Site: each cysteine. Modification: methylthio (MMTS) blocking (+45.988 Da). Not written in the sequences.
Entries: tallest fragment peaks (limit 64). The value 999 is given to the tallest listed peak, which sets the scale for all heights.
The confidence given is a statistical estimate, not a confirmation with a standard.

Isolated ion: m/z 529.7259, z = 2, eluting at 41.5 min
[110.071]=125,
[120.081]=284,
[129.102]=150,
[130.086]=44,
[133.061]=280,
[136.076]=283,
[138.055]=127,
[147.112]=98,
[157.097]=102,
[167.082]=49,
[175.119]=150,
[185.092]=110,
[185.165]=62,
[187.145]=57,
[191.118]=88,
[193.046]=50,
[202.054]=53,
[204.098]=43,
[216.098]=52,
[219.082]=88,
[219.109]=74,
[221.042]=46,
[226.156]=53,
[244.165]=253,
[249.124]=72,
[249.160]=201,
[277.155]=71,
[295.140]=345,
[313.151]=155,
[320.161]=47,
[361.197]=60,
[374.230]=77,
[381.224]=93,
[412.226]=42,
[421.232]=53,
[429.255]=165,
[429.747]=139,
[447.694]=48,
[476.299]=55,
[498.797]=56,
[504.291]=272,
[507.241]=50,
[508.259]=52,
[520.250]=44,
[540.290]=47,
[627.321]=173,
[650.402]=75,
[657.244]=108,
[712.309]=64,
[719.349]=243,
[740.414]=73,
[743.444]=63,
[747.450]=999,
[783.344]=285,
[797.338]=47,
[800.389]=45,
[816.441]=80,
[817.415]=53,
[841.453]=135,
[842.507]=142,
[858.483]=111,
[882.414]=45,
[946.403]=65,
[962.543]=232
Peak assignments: 133.061 (y1), 204.098 (y2), 221.042 (b2), 657.244 (b6), 193.046 (a2), 110.071 (immonium H)
Peptide call: CAADHLPTAN, 90%
Elemental formula: C42H67N13O15S2
Calculated monoisotopic mass: 1057.4321 Da
Cleavages seen: 4 of 9
Protein's organism: Rattus norvegicus

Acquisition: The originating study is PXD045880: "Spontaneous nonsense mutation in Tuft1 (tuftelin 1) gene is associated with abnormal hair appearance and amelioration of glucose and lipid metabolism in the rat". Sample from Rattus norvegicus. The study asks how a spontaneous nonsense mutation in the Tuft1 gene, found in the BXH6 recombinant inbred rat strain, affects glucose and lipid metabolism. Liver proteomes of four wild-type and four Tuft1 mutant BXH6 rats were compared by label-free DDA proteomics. Liver powder solubilised in 1% SDS, reduced with TCEP, alkylated with MMTS, SP4 cleanup, Lys-C/trypsin digestion, C18 desalting; 50 cm C18 nanoLC, 120 min gradient, Orbitrap Exploris 480 DDA with FAIMS (-40/-60 V). The sample was digested using trypsin. Spectra from Orbitrap Exploris 480, fragmentation method HCD.